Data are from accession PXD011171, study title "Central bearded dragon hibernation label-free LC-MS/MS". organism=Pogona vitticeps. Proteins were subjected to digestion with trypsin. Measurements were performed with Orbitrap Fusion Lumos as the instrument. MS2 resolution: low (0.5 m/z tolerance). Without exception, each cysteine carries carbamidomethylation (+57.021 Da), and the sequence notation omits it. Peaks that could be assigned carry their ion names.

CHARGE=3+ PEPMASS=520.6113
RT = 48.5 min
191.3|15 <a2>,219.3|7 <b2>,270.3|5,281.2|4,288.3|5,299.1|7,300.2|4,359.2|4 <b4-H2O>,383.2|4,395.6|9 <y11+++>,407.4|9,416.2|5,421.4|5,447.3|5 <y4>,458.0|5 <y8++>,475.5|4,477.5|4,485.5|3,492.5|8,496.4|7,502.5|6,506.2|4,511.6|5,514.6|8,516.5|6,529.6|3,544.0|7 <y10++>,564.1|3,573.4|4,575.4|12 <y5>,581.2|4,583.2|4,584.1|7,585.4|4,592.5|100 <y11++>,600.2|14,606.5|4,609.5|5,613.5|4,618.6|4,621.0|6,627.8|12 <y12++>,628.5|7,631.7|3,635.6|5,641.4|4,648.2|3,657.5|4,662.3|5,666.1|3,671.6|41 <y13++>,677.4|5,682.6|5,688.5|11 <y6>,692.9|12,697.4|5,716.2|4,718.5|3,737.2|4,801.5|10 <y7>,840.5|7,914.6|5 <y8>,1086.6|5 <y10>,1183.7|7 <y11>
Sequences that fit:
1) SMSAPGDLLIKQGSR [0.99]
Modified residues: none
Theoretical neutral mass: 1558.8137 Da
Mass error: -1.1 ppm
Matched intensity: 50%
Bond coverage: 9 of 14
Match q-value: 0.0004
Measured neutral mass: 1558.812 Da
Order not shown by the fragments: S1-M2, G6-D7, Q12-R15